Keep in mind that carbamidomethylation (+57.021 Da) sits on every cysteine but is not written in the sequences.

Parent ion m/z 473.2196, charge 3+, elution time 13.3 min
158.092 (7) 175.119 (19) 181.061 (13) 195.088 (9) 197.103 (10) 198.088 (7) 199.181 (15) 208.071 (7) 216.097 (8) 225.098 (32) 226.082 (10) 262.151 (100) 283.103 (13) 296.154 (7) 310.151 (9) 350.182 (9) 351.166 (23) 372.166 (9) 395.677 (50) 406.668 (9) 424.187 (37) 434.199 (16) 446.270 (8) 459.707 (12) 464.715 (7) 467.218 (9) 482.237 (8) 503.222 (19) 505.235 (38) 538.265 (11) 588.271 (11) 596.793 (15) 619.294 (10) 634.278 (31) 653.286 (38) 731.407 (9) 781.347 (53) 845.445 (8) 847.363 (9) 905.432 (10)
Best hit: QNGISHFEAGDSR
Confidence in the match: high, 99%
Could also be: n/a
Elemental formula: C58H88N20O22
Precursor mass error: -0.9 ppm
Peaks accounted for:
  175.12 y(1)
  262.15 y(2)
  434.20 y(4)
  505.24 y(5)
  634.28 y(6)
  781.35 y(7)
  459.71 y(8)++
  503.22 y(9)++
  588.27 y(11)++
  158.09 y(1)-NH3
  225.10 b(2)-H2O
  226.08 b(2)-NH3
  283.10 b(3)-NH3
  482.24 b(5)-H2O
  619.29 b(6)-H2O
  310.15 b(6)-H2O++
  467.22 parent-H2O+++
  372.17 internal SHF

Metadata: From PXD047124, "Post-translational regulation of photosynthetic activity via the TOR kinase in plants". Derived from Nicotiana benthamiana. Agroinfiltrated leaves; biotin-labelled proteins enriched on streptavidin beads, or GFP-fusions immunoprecipitated with anti-GFP nanobody beads; on-bead or S-trap trypsin digestion; C18 nanoLC, Q Exactive Plus positive mode, top-10 DDA. Experimental condition: material: leaf; treatment: biotin labelling; extract: streptavidin enrichment of biotinylated proteins. Digestion was done with trypsin. Which fragmentation method? HCD.